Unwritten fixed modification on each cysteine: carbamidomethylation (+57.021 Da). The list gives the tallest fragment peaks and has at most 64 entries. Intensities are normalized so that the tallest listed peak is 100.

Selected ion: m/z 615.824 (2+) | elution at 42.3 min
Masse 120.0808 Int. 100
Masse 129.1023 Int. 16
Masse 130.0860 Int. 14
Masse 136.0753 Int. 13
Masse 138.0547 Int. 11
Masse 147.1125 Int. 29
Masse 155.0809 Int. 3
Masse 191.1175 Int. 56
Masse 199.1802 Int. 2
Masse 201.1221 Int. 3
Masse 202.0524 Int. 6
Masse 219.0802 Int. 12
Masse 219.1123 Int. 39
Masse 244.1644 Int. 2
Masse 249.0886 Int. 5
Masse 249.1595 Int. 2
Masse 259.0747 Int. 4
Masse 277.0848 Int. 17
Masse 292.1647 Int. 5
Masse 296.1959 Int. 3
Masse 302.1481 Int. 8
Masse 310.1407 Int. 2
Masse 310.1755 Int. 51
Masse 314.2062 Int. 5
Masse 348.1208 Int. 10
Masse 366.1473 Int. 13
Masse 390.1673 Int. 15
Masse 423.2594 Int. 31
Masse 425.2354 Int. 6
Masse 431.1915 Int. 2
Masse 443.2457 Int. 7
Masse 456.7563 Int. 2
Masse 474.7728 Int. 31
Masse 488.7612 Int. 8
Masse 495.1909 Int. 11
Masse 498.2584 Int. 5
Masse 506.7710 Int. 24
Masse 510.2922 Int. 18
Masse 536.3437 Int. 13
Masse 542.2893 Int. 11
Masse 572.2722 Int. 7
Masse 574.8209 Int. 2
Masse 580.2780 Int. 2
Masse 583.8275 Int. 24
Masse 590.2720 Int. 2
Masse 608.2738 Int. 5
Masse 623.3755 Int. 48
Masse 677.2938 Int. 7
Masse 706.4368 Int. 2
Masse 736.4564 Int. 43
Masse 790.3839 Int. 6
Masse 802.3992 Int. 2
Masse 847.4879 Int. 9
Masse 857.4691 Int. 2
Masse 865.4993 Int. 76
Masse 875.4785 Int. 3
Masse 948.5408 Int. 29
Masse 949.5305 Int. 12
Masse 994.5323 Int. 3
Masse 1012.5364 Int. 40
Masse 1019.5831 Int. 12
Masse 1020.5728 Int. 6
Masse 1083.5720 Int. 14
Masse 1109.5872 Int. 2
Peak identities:
ion	m/z
y1 +K	147.1125
y2 +Y	310.1755
y3 +I	423.2594
y4 +I	536.3437
y5 +S	623.3755
y6 +L	736.4564
y7 +E	865.4993
y8 +M[+15.9949]	1012.5364
y8²⁺	506.7710
y9 +A	1083.5720
y9²⁺	542.2893
b2 +FA	219.1123
b3 +M[+15.9949]	366.1473
b4 +E	495.1909
b5 +L	608.2738
y1-H2O	129.1023
y1-NH3	130.0860
y2-H2O	292.1647
y7-H2O	847.4879
y8-CH4SO	948.5408
y8-H2O	994.5323
y8-CH4SO²⁺	474.7728
y8-NH3²⁺	498.2584
y9-CH4SO²⁺	510.2922
b3-CH4SO	302.1481
b4-CH4SO	431.1915
b6-H2O	677.2938
b7-H2O	790.3839
b8-CH4SO	857.4691
a2	191.1175
a5	580.2780
precursor-CH4SO²⁺	583.8275
internal LS	201.1221
internal AM[+15.9949]	219.0802
internal M[+15.9949]E-CO	249.0886
internal M[+15.9949]E-H2O	259.0747
internal M[+15.9949]E	277.0848
internal LSI-H2O	296.1959
internal LSI	314.2062
internal AM[+15.9949]E	348.1208
internal M[+15.9949]EL	390.1673
internal ELSI	443.2457
imm F	120.0808
imm Y	136.0753
ID: FAM[+15.9949]ELSIIYK, 99%
Modifications: oxidation on M3 | Molecular formula: C58H91N11O16S | Theoretical neutral mass: 1229.6366 Da | Share of listed intensity explained: 90% | From protein: MORC family CW-type zinc finger protein 1 (MORC1, Q86VD1) | Residues: 164-173

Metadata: Derived from Homo sapiens. The protease here was trypsin. Fragmentation type: HCD.